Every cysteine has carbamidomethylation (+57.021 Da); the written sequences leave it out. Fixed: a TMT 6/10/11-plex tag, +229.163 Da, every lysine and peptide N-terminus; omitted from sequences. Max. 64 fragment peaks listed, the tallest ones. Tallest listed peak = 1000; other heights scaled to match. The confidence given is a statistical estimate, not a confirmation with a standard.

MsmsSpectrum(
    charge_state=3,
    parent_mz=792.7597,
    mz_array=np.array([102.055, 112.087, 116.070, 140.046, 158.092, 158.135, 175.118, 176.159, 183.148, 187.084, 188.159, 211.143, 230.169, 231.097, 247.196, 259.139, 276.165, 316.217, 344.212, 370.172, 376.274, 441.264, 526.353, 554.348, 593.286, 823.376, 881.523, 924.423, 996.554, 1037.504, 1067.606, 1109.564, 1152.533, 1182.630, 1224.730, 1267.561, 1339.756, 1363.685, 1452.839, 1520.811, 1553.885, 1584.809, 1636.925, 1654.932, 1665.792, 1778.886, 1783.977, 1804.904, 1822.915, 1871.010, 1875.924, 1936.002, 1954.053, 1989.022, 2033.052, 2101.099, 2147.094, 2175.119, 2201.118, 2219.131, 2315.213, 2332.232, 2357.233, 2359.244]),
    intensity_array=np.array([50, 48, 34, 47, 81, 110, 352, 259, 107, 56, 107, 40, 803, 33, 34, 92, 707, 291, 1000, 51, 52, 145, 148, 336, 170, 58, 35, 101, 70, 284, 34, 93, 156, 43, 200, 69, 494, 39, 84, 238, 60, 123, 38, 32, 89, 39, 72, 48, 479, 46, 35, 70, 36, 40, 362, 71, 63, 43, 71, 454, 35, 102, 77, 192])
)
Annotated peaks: {"102.055": "E immonium", "112.087": "R-NH3 immonium", "158.092": "y1-NH3", "175.118": "y1", "183.148": "internal-PL-CO", "211.143": "internal-PL", "230.169": "whole tag", "231.097": "internal-TE", "259.139": "y2-NH3", "276.165": "y2", "316.217": "a1", "344.212": "b1", "441.264": "b2", "526.353": "a3", "554.348": "b3", "593.286": "y5", "823.376": "y7", "881.523": "internal-PLPTKD", "924.423": "y8", "1037.504": "y9", "1152.533": "y10", "1224.730": "b7", "1267.561": "y11", "1339.756": "b8", "1452.839": "b9", "1553.885": "b10", "1636.925": "b11-H2O", "1654.932": "b11", "1783.977": "b12", "1804.904": "y14-H2O", "1822.915": "y14", "1871.010": "b13", "1936.002": "y15", "1954.053": "b14-H2O", "2033.052": "y16", "2101.099": "b15"}
Top hit: NPLPTKDDITTESTETR
Match probability: 99%
Close rivals: n/a
PTMs: only the fixed ones
Calculated mass: 2375.2586 Da
Mass error: -0.6 ppm
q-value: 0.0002
Protein match: Thypedin (NEMVEDRAFT_v1g238389, A7RHW3)
Position in protein: 298-314

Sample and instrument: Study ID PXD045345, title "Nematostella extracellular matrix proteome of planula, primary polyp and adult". Sampled organism(s): Nematostella vectensis. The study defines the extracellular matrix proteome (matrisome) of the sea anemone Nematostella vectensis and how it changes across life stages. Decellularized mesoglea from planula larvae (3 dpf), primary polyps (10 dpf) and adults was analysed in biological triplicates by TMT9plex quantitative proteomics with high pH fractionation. Proteolytic enzyme: trypsin. The mass spectrometer used for acquisition was Q Exactive.